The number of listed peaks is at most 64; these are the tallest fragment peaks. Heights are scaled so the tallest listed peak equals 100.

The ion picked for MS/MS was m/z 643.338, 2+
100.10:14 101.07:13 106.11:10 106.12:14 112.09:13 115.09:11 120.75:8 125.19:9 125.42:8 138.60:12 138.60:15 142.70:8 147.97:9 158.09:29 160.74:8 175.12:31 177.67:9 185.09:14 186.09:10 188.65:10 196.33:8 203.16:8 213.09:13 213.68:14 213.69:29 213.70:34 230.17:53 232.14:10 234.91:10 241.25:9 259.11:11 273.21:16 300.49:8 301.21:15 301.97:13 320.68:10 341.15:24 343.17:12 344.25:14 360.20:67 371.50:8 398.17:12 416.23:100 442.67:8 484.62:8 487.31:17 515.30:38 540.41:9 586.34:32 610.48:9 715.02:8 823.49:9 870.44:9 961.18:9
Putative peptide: [TMT6plex]-ADVAQPDQGR, probability 99%
PTMs: a TMT 6/10/11-plex tag on the N-terminus; Formula: C50[13C]4H89N16[15N]O19; Explained intensity: 58%; Protein match: rRNA 2'-O-methyltransferase fibrillarin (Fib, Q9W1V3); Residues: 260-269
Fragment ions:
* 101.07 = Imm-Q
* 112.09 = Imm-R-NH3
* 158.09 = y1-NH3
* 175.12 = y1
* 185.09 = int PD-CO
* 186.09 = int QG
* 213.09 = int PD
* 230.17 = tag ion
* 232.14 = y2
* 273.21 = a1
* 301.21 = b1
* 341.15 = int QPD
* 343.17 = y3-NH3
* 360.20 = y3
* 398.17 = int PDQG
* 416.23 = b2
* 487.31 = a3
* 515.30 = b3
* 586.34 = b4
* 870.44 = y8

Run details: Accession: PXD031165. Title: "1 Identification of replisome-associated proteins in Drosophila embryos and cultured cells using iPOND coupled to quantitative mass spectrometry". Sample: Drosophila melanogaster. Conditions of this sample: material: whole embryos; time: 3-5 h after egg laying (post-MZT); extract: iPOND streptavidin pull-down of EdU-labelled nascent chromatin; multiplexed conditions: EdU pulse and thymidine chase replicates. Protein digestion was performed with trypsin. Fragmentation: HCD.